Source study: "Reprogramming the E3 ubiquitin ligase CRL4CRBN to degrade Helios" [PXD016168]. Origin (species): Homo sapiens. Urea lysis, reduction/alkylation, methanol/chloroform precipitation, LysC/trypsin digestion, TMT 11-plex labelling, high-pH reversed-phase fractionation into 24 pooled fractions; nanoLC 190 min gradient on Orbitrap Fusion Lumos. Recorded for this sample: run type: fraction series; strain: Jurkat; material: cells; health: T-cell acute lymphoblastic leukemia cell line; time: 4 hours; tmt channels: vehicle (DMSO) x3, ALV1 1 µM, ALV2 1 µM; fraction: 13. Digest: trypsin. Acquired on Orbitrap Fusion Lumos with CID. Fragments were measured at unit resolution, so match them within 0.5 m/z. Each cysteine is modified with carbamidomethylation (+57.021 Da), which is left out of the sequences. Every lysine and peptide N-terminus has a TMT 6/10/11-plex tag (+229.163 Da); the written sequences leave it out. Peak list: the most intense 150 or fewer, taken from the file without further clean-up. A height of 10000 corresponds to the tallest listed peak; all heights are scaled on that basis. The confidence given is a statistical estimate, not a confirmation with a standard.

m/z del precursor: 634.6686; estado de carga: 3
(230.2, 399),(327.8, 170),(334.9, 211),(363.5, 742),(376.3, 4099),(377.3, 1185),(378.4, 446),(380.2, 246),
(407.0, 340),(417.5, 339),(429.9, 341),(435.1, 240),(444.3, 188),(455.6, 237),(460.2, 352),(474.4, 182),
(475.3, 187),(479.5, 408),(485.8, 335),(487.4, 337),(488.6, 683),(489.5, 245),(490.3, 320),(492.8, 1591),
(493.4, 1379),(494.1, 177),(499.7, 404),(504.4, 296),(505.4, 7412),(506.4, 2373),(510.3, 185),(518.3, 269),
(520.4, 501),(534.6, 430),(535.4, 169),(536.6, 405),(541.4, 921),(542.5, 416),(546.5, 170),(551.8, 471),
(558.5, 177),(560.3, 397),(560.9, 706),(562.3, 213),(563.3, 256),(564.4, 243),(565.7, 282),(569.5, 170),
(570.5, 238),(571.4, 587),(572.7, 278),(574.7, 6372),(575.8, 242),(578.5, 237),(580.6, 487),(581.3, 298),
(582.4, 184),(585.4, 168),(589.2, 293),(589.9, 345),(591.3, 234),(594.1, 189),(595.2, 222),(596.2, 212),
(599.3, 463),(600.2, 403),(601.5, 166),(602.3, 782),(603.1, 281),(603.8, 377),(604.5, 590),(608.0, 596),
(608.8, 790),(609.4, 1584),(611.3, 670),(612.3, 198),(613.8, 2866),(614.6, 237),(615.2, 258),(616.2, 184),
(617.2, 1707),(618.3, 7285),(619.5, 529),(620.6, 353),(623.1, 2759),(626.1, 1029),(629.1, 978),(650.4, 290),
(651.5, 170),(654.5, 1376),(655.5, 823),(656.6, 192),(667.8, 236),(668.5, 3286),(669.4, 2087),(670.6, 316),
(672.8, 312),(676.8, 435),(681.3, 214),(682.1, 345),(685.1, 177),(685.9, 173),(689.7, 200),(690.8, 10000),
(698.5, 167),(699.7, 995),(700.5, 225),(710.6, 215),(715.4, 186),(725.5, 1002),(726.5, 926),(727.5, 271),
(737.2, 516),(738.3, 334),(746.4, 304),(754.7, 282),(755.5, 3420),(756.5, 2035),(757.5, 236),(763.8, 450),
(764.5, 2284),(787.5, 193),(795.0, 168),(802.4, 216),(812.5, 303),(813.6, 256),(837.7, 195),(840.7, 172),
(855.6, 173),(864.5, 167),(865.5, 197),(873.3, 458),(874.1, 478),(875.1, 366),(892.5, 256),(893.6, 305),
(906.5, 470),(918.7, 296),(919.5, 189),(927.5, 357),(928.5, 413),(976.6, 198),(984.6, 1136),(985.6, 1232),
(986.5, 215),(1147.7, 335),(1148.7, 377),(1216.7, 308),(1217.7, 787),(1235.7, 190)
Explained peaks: y1 = 376.3, y1+i = 377.3, b8(2+) = 492.8, y2 = 505.4, y2+i = 506.4, b3 = 541.4, b3+i = 542.5, b9(2+) = 574.7, b10(2+) = 618.3, p-H2O(3+) = 629.1, y3-H2O = 650.4, b4 = 654.5, y3 = 668.5, b11(2+) = 699.7, b5 = 725.5, y4 = 755.5, y4+i = 756.5, b6 = 812.5, b7 = 927.5, b8 = 984.6, b9 = 1147.7
Possible peptides:
#1 DPVIASDGYSYEK: very high
Matched intensity: 42% | Bonds covered: 10 of 12 | Taxon: Homo sapiens | Measured neutral mass: 1900.984 Da | Residues whose order the peaks leave open: D1-V3